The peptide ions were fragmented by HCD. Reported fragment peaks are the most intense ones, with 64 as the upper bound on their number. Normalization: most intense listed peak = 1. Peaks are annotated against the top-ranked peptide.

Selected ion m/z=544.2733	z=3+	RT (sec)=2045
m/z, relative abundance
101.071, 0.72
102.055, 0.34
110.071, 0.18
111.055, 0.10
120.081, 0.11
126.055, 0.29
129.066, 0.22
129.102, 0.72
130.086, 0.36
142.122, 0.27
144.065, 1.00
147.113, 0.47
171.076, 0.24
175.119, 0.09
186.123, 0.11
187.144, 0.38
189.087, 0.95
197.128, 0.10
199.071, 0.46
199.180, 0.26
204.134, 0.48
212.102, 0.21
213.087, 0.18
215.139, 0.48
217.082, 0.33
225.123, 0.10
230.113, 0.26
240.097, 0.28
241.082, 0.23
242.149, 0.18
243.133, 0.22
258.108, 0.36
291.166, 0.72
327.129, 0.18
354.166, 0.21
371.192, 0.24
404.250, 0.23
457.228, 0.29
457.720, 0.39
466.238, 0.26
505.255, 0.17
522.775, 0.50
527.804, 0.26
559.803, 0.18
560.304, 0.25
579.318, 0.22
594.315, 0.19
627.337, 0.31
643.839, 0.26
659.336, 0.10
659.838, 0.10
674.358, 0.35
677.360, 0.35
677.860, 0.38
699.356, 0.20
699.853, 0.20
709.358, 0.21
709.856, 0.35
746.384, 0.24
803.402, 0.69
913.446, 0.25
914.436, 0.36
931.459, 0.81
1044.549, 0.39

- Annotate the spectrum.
  147.113 y1 | 674.358 y5 | 803.402 y6 | 931.459 y7 | 466.238 y7^2 | 1044.549 y8 | 522.775 y8^2 | 579.318 y9^2 | 643.839 y10^2 | 217.082 b2 | 129.102 y1-H2O | 130.086 y1-NH3 | 913.446 y7-H2O | 914.436 y7-NH3 | 457.228 y7-H2O^2 | 457.720 y7-NH3^2 | 699.356 y11-NH3^2 | 199.071 b2-H2O | 327.129 b3-H2O | 189.087 a2 | 371.192 int(QEL) | 101.071 immonium Q | 102.055 immonium E | 699.853 y11-NH3^2 M+1

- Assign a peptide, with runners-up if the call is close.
    DTQELLQEENRQK [99%]

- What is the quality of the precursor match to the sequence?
  Against the calculated m/z of 544.2726, the error is +1.4 ppm.

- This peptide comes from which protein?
  Myosin-9 (MYH9, P35579), residues 1312 to 1324.

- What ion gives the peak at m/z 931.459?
  The ion observed at m/z 931.459 is y7. It represents the last 7 residues (QEENRQK), charge 1+.

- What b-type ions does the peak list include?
  b2.